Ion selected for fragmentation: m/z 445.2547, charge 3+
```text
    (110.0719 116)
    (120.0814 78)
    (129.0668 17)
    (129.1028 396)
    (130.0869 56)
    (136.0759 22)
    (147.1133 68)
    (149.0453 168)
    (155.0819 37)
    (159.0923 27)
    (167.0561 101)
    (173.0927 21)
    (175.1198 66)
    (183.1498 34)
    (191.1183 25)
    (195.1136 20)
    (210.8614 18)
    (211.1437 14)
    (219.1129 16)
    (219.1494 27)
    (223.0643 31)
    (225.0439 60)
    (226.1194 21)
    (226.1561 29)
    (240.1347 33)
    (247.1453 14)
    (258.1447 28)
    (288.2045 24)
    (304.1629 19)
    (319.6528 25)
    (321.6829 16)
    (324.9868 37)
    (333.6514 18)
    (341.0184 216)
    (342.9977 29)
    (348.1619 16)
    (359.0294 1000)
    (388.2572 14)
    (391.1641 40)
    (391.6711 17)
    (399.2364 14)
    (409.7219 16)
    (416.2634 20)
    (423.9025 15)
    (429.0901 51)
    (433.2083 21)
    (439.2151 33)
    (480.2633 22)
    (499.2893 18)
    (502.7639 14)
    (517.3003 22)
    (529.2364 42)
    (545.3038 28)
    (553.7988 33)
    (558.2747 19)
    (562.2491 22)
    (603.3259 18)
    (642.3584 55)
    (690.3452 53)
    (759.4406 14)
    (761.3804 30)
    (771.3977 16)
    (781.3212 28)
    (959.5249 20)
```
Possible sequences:
1. KVFAENKEIQK - highly likely
PTMs: none
Formula: C60H100N16O18
Share of listed intensity explained: 22%
Cleavages seen: 6 of 10
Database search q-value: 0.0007
Neutral mass: 1332.742 Da
Marked peaks:
147.11: y1
388.26: y3
517.30: y4
759.44: y6
959.52: y8
480.26: y8 2+
553.80: y9 2+
129.10: y1-H2O
130.09: y1-NH3
258.14: y2-NH3
499.29: y4-H2O
211.14: b2-NH3
120.08: imm F

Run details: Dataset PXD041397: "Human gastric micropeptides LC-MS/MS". This sample is of Homo sapiens origin. Proteins were proteolysed with trypsin. Recorded on Orbitrap Fusion Lumos.